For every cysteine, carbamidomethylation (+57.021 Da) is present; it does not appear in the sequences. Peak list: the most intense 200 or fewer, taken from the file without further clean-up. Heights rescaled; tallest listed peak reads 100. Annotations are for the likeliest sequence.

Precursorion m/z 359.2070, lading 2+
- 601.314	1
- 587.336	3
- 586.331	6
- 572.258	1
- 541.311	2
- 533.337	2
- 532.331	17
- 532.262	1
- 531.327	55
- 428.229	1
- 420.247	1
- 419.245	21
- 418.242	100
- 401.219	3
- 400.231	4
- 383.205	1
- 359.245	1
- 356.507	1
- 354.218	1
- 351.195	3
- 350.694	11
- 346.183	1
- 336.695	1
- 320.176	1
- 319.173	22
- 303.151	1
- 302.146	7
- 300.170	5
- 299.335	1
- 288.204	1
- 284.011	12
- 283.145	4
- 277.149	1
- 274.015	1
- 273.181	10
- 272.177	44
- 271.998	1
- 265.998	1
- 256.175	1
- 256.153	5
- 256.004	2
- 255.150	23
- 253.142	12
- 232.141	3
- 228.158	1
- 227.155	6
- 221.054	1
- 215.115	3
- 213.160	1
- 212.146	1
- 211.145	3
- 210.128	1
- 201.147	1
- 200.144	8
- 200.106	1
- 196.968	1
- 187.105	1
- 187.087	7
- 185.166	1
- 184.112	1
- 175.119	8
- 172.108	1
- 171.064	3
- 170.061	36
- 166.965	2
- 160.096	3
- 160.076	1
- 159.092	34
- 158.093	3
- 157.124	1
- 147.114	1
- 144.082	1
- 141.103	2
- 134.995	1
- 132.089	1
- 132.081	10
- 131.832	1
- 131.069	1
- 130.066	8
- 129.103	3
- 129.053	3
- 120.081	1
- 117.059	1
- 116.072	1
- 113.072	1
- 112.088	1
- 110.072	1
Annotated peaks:
- y_1 +R, 175.119
- y_2 +G, 232.141
- y_3 +S, 319.173
- y_4 +V, 418.242
- y_5 +I, 531.327
- b_2 +WI, 300.170
- y_1-NH3, 158.093
- y_2-NH3, 215.115
- y_3-NH3, 302.146
- y_4-H2O, 400.231
- y_4-NH3, 401.219
- a_2, 272.177
- parent-NH3²⁺, 350.694
- int. IV-CO, 185.166
- int. IV, 213.160
- Imm-R-NH3, 112.088
- Imm-W, 159.092
- Imm-W M+1, 160.096
- a_2 M+1, 273.181
- y_3-NH3 M+1, 303.151
- y_3 M+1, 320.176
- parent-NH3²⁺ M+1, 351.195
- y_4 M+1, 419.245
- y_4 M+2, 420.247
- y_5 M+1, 532.331
- y_5 M+2, 533.337
Interpretation: WIVSGR
Assignment confidence: 99%
Next best: nothing close
Elemental formula: C33H52N10O8 | Matched intensity: 66% | Bond coverage: 5 of 5 | Protein match: Cyclin-G1 (CCNG1, P51959) | Position in protein: 267-272 | Order not fixed by the main ion series: none

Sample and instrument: Sample from Homo sapiens. Protease for the digest: trypsin. The spectra were recorded with HCD fragmentation.